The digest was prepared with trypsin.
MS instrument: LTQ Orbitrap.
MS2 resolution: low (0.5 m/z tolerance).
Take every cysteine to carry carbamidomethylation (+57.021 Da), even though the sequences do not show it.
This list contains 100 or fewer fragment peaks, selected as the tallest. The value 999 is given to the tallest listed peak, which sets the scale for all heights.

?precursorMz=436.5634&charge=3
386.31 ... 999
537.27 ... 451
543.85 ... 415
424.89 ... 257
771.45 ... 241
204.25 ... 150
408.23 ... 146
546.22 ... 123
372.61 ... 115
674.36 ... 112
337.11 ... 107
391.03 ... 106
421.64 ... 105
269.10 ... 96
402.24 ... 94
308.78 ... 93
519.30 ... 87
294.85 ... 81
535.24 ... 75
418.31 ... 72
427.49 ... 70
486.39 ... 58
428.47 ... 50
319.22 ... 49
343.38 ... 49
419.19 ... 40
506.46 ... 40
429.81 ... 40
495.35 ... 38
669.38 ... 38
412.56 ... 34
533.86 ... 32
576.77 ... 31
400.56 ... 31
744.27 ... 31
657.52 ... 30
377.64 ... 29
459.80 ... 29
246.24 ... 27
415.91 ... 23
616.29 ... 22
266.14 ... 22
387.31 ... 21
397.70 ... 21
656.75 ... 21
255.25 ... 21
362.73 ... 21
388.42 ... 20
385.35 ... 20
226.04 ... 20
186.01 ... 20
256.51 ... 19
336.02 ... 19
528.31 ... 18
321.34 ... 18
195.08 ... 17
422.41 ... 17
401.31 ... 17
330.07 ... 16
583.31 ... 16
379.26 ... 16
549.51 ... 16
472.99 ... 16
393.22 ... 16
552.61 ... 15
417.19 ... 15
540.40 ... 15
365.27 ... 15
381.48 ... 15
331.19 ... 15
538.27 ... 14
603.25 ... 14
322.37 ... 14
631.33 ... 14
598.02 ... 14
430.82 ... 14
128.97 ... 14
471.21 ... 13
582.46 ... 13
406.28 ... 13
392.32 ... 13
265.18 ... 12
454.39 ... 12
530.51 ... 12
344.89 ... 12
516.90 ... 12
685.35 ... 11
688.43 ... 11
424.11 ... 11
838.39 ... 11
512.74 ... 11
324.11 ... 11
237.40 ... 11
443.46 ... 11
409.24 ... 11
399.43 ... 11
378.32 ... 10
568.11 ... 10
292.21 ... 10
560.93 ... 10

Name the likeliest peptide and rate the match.
HGAAVTPQNLDGK
Assignment confidence: secure, 99%

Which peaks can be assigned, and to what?
204.25 y2, 266.14 b3, 269.10 b6^2+, 308.78 b7-H2O^2+, 319.22 y3, 337.11 b4, 372.61 b8-H2O^2+, 386.31 y7^2+, 408.23 a5, 418.31 b5-H2O, 495.35 b10^2+, 519.30 b6-H2O, 537.27 b6, 538.27 b6 13C, 543.85 b11-H2O^2+, 546.22 y5, 616.29 b7-H2O, 674.36 y6, 771.45 y7

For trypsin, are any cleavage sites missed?
None were missed.